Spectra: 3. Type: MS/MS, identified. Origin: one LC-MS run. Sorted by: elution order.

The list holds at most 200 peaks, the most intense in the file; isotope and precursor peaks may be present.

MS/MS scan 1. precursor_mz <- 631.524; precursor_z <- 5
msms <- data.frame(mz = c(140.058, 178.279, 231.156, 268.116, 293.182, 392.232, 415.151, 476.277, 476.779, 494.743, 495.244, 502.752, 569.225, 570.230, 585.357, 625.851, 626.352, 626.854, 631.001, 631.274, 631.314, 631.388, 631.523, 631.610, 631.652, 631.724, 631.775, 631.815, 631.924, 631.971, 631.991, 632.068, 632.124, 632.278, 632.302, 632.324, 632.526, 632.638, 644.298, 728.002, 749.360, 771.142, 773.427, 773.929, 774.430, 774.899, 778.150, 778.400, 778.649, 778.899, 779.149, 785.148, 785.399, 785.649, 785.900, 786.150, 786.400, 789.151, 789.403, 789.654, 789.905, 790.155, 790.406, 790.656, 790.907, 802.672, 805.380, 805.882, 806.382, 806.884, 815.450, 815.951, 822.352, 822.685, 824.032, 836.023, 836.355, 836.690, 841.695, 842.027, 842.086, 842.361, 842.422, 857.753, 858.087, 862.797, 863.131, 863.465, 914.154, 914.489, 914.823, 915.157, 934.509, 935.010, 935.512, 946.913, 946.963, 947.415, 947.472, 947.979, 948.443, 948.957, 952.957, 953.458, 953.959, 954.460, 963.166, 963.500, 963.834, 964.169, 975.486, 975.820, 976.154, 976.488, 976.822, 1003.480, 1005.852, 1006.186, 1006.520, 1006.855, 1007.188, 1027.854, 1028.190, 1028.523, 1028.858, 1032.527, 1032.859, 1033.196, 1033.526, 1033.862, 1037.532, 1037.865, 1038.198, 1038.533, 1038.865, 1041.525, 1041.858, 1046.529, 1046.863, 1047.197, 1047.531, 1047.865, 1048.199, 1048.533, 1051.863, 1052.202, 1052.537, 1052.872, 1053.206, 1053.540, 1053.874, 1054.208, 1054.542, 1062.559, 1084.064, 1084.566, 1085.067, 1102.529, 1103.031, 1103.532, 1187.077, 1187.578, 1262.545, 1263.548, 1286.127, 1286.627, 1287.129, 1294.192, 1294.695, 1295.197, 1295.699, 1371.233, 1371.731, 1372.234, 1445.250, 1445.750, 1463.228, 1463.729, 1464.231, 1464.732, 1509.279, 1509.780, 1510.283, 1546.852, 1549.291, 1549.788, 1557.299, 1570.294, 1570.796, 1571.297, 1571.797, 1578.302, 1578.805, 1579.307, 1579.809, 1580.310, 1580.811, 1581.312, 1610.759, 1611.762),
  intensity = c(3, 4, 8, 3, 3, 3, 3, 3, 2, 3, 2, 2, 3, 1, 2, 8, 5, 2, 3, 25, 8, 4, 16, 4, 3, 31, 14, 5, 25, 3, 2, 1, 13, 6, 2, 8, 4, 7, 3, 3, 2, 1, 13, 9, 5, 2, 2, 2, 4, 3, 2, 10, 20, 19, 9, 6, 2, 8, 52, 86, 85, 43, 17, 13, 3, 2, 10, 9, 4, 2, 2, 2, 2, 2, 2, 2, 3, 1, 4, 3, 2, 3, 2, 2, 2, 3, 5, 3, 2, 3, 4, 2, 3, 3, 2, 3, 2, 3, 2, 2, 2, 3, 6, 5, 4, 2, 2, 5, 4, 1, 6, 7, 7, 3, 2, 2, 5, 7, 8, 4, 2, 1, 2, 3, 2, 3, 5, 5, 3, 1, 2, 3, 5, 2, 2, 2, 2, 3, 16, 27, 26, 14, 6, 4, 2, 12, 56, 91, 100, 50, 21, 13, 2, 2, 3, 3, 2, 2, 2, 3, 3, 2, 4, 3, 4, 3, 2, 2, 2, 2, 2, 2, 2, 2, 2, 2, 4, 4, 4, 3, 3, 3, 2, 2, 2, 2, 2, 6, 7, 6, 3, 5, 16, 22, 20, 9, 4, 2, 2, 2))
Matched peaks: z1 +H at 140.058; z2 +Q at 268.116; z3 +M[Oxidation] at 415.151; z5 +GP at 569.225; z9++ at 494.743; z12++ +DPS at 644.298; z15++ +QPP at 805.380; z18++ +TPP at 952.957; z19++ +T at 1003.480; z21++ +TP at 1102.529; z28+++ at 975.486; c2 +GR at 231.156; c5 +RPT at 585.357; c5++ at 293.182; c7++ +TP at 392.232; c9++ +AP at 476.277; c12++ +TPT at 625.851; c15++ +TPP at 773.427; c18++ +QPP at 934.509; c21++ +DPS at 1084.064; c25+++ at 862.797; c27+++ +GP at 914.154; c28+++ +M[Oxidation] at 963.166; c29+++ +Q at 1005.852; z5+H at 570.230; z15+H at 1610.759; precursor^5 at 631.523; precursor++++ at 789.151; precursor+++ at 1051.863; c9++ isotope at 476.779; z9++ isotope at 495.244; c12++ isotope at 626.352; c12++ 2nd isotope at 626.854; precursor^5 isotope at 631.724; precursor^5 2nd isotope at 631.924; c15++ isotope at 773.929; c15++ 2nd isotope at 774.430; z15++ isotope at 805.882; z15++ 2nd isotope at 806.382; z15++ 3rd isotope at 806.884; c25+++ isotope at 863.131; c25+++ 2nd isotope at 863.465; c27+++ isotope at 914.489; c27+++ 2nd isotope at 914.823; c27+++ 3rd isotope at 915.157; c18++ isotope at 935.010; c18++ 2nd isotope at 935.512; z18++ isotope at 953.458; z18++ 2nd isotope at 953.959; z18++ 3rd isotope at 954.460; c28+++ isotope at 963.500; c28+++ 2nd isotope at 963.834; c28+++ 3rd isotope at 964.169; z28+++ isotope at 975.820; z28+++ 2nd isotope at 976.154; z28+++ 3rd isotope at 976.488; c29+++ isotope at 1006.186; c29+++ 2nd isotope at 1006.520; c29+++ 3rd isotope at 1006.855; c21++ isotope at 1084.566; c21++ 2nd isotope at 1085.067; z21++ isotope at 1103.031; z21++ 2nd isotope at 1103.532; z15+H isotope at 1611.762
Putative peptide: GRRPTTPAPTPTTPPQPPDPSKPPPGPM[Oxidation]QH
How sure: 0.90
Cleavages seen: 13 of 29

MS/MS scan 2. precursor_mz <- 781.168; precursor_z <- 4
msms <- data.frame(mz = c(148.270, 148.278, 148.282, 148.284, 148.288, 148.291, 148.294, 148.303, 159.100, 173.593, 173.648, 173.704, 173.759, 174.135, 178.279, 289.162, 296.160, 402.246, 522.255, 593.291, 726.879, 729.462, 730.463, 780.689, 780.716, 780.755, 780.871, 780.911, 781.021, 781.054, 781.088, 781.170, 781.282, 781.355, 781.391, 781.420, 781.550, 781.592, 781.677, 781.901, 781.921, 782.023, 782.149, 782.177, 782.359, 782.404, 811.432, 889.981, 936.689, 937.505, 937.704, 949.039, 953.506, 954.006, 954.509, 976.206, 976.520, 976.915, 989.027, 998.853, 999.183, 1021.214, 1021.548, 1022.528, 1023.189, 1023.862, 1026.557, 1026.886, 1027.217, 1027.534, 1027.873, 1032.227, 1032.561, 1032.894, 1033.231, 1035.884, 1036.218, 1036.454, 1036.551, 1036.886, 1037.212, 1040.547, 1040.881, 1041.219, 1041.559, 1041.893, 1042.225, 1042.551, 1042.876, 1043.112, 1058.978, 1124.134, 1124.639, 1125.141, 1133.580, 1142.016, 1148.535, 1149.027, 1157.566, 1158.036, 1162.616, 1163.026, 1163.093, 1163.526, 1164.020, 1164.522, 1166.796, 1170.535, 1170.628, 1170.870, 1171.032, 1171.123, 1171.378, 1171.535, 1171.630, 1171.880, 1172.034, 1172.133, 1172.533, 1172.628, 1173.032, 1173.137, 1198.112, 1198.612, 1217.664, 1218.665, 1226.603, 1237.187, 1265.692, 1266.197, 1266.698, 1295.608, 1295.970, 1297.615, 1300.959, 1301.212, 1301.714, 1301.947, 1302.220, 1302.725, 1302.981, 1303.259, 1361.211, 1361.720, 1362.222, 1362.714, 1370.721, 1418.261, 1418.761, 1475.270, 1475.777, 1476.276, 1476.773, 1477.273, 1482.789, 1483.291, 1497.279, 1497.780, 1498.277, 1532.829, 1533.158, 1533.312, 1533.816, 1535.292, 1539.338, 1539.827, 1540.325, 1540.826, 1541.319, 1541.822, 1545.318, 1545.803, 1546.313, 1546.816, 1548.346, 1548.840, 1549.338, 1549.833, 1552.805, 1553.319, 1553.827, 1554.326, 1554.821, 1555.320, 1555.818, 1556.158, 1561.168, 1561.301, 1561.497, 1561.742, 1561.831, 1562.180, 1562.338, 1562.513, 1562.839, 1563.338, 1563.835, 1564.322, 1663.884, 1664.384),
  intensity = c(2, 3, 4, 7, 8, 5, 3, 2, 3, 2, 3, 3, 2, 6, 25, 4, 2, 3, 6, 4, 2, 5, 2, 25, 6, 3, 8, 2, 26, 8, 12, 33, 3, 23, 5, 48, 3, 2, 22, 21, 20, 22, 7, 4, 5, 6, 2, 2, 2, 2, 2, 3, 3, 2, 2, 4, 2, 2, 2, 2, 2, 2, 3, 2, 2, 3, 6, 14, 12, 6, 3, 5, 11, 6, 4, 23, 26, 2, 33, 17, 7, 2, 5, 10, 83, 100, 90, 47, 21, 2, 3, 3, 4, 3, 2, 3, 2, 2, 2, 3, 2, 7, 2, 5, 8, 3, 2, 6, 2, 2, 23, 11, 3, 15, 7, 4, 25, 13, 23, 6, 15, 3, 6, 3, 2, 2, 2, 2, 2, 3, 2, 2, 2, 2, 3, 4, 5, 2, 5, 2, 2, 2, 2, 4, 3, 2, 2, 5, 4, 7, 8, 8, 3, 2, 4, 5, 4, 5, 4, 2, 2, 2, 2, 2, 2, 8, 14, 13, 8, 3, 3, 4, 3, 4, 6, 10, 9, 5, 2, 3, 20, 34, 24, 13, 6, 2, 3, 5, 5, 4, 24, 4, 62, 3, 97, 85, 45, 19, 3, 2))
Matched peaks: z1 +R at 159.100; z2 +H at 296.160; z4 +EP at 522.255; z5 +A at 593.291; z12 at 1226.603; z16++ at 811.432; z19++ +QGV at 953.506; z20++ +A at 989.027; z23++ +MGT at 1133.580; z27++ at 1361.211; z29++ +DI at 1475.270; c1 +R at 174.135; c2 +D at 289.162; c3 +I at 402.246; c6 +LIT at 729.462; c11 at 1217.664; c18++ at 949.039; c22++ at 1124.134; c24++ +EP at 1237.187; c25++ +G at 1265.692; c26++ +A at 1301.212; c29++ +EPH at 1482.789; precursor++++ at 781.170; precursor+++ at 1041.219; c6 isotope at 730.463; z19++ isotope at 954.006; z19++ 2nd isotope at 954.509; c22++ isotope at 1124.639; c22++ 2nd isotope at 1125.141; c11 isotope at 1218.665; c25++ isotope at 1266.197; c25++ 2nd isotope at 1266.698; c26++ isotope at 1301.714; c26++ 2nd isotope at 1302.220; c26++ 3rd isotope at 1302.725; z27++ isotope at 1361.720; z27++ 2nd isotope at 1362.222; z27++ 3rd isotope at 1362.714; z29++ isotope at 1475.777; z29++ 2nd isotope at 1476.276; z29++ 3rd isotope at 1476.773; c29++ isotope at 1483.291
Putative peptide: RDILITQMGTAQGVGLKPGPVPEPGAEPHR
How sure: 0.99
Cleavages seen: 15 of 29

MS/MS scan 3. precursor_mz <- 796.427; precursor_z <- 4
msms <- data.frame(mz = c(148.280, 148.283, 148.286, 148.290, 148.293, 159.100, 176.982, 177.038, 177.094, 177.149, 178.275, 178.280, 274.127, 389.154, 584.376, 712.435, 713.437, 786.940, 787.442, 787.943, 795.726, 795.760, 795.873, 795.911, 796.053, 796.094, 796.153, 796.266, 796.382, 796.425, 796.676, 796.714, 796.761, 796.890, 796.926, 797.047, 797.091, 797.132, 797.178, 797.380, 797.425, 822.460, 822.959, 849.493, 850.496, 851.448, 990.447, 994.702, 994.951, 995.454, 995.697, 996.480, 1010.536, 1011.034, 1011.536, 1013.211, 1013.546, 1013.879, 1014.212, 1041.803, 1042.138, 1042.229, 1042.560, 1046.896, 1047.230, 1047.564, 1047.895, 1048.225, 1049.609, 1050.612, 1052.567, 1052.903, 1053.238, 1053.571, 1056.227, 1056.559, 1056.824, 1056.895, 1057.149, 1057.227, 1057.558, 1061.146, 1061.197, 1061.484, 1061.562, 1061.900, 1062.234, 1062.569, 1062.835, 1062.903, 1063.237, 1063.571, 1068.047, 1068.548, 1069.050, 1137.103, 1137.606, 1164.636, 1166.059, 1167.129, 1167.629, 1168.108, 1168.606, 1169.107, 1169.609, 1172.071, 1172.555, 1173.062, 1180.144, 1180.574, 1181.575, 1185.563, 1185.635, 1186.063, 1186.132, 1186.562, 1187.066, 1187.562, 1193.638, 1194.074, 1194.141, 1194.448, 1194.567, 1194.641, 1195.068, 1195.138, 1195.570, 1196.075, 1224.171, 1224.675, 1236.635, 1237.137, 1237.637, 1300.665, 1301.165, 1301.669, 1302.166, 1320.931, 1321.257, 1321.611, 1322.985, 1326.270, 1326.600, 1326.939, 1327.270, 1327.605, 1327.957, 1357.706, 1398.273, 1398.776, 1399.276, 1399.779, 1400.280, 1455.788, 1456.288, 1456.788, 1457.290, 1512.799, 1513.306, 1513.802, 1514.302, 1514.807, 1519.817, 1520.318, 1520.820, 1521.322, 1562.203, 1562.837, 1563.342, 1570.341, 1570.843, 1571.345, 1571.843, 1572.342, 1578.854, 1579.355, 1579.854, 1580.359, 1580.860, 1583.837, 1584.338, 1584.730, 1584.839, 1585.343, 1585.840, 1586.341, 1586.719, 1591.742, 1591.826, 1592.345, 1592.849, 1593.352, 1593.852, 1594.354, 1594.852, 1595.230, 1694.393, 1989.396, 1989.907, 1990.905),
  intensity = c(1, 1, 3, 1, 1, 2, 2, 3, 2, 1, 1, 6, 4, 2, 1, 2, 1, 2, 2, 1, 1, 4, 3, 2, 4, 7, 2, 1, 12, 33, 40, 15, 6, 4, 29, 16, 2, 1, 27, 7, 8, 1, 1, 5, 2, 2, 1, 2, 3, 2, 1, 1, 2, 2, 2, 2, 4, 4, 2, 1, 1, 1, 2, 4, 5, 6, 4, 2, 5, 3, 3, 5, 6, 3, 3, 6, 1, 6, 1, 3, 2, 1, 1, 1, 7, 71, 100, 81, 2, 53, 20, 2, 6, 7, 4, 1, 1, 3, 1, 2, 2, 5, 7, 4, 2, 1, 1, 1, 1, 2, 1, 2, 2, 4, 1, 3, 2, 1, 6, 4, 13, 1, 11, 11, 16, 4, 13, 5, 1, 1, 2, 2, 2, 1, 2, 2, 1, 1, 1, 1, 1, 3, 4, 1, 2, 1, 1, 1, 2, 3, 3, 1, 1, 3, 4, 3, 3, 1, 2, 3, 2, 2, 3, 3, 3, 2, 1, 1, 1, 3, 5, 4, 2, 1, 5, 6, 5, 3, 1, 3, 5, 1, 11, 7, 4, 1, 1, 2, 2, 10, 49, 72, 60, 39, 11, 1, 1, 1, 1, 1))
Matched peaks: z1 +R at 159.100; z2 +D at 274.127; z3 +D at 389.154; z7 at 851.448; z18++ at 1010.536; z19++ +D at 1068.047; z21++ +SI at 1168.108; z22++ +H at 1236.635; z23++ +Q at 1300.665; z27+++ at 1013.211; c5 at 584.376; c6 +Q at 712.435; c7 +H at 849.493; c10 +SID at 1164.636; c21++ at 1167.129; c25++ at 1398.273; c26++ +D at 1455.788; precursor++++ at 796.425; precursor+++ at 1061.562; c6 isotope at 713.437; precursor++++ isotope at 796.676; c7 isotope at 850.496; z18++ isotope at 1011.034; z18++ 2nd isotope at 1011.536; z27+++ isotope at 1013.546; z27+++ 2nd isotope at 1013.879; z27+++ 3rd isotope at 1014.212; z19++ isotope at 1068.548; z19++ 2nd isotope at 1069.050; c21++ isotope at 1167.629; z21++ isotope at 1168.606; z21++ 2nd isotope at 1169.107; z21++ 3rd isotope at 1169.609; z22++ isotope at 1237.137; z22++ 2nd isotope at 1237.637; z23++ isotope at 1301.165; z23++ 2nd isotope at 1301.669; z23++ 3rd isotope at 1302.166; c25++ isotope at 1398.776; c25++ 2nd isotope at 1399.276; c25++ 3rd isotope at 1399.779; c26++ isotope at 1456.288; c26++ 2nd isotope at 1456.788; c26++ 3rd isotope at 1457.290
Putative peptide: EKPVIQHSIDYQTAVVEIPPALIVHDDR
How sure: 0.90
Cleavages seen: 10 of 27

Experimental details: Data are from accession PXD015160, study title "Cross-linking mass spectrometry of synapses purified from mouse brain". Sample organism: Mus musculus. Conditions of this sample: material: hippocampal synaptosomes; treatment: DSSO cross-linking. Proteins were subjected to digestion with trypsin. The instrument was LTQ Orbitrap, and the fragmentation method was ETD.